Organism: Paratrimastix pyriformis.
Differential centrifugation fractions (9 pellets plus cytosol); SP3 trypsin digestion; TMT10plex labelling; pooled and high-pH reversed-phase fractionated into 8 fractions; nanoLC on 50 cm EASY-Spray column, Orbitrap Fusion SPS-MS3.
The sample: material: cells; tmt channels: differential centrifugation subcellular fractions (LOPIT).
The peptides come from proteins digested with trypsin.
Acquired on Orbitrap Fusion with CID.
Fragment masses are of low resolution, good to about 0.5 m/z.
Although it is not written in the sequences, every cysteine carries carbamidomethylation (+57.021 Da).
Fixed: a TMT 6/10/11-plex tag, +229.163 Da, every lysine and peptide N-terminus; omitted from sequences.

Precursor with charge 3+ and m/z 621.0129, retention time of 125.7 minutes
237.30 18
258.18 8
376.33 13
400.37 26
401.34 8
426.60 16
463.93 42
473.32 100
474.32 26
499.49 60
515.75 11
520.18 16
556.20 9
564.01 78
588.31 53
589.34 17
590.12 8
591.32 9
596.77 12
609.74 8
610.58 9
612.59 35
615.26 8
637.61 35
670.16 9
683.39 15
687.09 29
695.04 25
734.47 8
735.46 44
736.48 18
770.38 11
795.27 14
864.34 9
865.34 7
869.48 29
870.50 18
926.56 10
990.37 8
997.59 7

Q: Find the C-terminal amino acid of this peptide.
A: Lysine (K).

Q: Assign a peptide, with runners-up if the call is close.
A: AVPWSVGAEFDPK, confident

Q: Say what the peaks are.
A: 237.30 is y2++, 376.33 is y1, 400.37 is b2, 401.34 is b2 isotope, 463.93 is b7++, 473.32 is y2, 474.32 is y2 isotope, 499.49 is b8++, 564.01 is b9++, 588.31 is y3, 589.34 is y3 isotope, 615.26 is p-H2O+++, 637.61 is b10++, 683.39 is b4, 695.04 is b11++, 734.47 is b12-H2O++, 735.46 is y4, 736.48 is y4 isotope, 770.38 is b5, 864.34 is y5, 869.48 is b6, 870.50 is b6 isotope, 926.56 is b7, 997.59 is b8

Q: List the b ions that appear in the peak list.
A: b2, b4, b5, b6, b7, b8, b9, b10 and b11.